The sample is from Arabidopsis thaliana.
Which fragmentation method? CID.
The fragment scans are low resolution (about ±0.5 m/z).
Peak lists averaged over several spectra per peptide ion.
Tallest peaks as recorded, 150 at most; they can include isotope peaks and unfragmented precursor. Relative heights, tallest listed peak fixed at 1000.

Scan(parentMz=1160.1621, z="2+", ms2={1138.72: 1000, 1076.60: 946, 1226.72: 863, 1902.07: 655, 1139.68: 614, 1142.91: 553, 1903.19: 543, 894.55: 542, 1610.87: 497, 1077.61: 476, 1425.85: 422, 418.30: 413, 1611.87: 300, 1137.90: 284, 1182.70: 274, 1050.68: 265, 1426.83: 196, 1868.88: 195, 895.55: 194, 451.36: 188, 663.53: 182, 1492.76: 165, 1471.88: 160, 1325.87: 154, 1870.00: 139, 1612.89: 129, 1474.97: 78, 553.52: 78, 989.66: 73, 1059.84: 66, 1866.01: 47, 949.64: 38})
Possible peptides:
  [iTRAQ8plex]-IYQGQTVSPITFQTK[iTRAQ8plex] (0.90)
Modified residues: an iTRAQ 8-plex tag on the N-terminus and an iTRAQ 8-plex tag on K15
Theoretical neutral mass: 2318.3096 Da
Explained intensity: 71%
Cleavages seen: 6 of 14
Protein: Thiosulfate/3-mercaptopyruvate sulfurtransferase 1, mitochondrial (STR1, O64530)
Protein positions: 228-242
Order not shown by the fragments: Y2-Q3, G4-Q5, T6-S8, P9-T11, F12-T14
Fragment ions: b1 = 418.30 | y1 = 451.36 | a2 = 553.52 | b5 = 894.55 | b5 13C = 895.55 | b7-H2O = 1076.60 | b7-H2O 13C = 1077.61 | y7 = 1138.72 | y7 13C = 1139.68 | y10 = 1425.85 | y10 13C = 1426.83 | b11-H2O = 1474.97 | b11 = 1492.76 | y12 = 1610.87 | y12 13C = 1611.87 | b14 = 1868.88 | b14 13C = 1870.00 | y14 = 1902.07 | y14 13C = 1903.19